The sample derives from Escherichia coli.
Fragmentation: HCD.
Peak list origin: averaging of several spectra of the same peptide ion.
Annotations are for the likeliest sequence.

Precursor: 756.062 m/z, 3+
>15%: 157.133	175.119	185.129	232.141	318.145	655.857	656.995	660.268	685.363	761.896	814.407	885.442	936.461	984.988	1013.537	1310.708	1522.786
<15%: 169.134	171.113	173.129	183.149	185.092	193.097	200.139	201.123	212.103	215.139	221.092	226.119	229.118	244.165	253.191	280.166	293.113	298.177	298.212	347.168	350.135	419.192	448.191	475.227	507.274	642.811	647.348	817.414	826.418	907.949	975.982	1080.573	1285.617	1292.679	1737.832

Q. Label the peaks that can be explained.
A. 157.133: a2, 173.129: internal-SI-CO, 175.119: y1, 185.092: internal-PS, 185.129: b2, 193.097: internal-GY-CO, 200.139: internal-KA, 201.123: internal-SI, 221.092: internal-GY, 232.141: y2, 280.166: internal-PSI-H2O, 293.113: internal-YE, 298.177: internal-PSI, 298.212: b3, 318.145: internal-PGY, 347.168: y3, 350.135: internal-GYE, 475.227: y4, 507.274: y9^2, 647.348: y12-NH3^2, 655.857: y12^2, 656.995: y18^3, 685.363: y6, 761.896: y14^2, 814.407: y7, 817.414: y15-H2O^2, 826.418: y15^2, 885.442: y8, 907.949: y16^2, 936.461: y17^2, 975.982: y18-H2O^2, 984.988: y18^2, 1013.537: y9, 1310.708: y12, 1522.786: y14

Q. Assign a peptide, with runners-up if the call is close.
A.
- IAIPGYEPDPSIKAEPIQN[+0.9840]GR, 99%